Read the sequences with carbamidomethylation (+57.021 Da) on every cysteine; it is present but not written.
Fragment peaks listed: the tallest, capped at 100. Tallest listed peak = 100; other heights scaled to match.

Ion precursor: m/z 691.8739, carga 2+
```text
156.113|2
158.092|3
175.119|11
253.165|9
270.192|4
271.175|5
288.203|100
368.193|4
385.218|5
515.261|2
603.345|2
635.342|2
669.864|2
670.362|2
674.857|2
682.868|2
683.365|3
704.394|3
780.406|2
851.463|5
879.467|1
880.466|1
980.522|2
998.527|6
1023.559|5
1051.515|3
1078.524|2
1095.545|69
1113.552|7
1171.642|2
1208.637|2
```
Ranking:
* LRDFFTVTDLR: 99%
Error: -1.6 ppm; Bond coverage: 10 of 10
Interpreted peaks: {"158.092": "y1-17", "175.119": "y1", "253.165": "b2-17", "270.192": "b2", "271.175": "y2-17", "288.203": "y2", "368.193": "b3-17", "385.218": "b3", "515.261": "b4-17", "603.345": "y5", "635.342": "y10(2+)", "682.868": "precursor-18(2+)", "683.365": "precursor-17(2+)", "704.394": "y6", "780.406": "b6", "851.463": "y7", "879.467": "b7", "980.522": "b8", "998.527": "y8", "1078.524": "b9-17", "1095.545": "b9", "1113.552": "y9", "1208.637": "b10"}

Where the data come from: In terms of species, the sample is from Homo sapiens. Digest: trypsin. Fragmentation by HCD.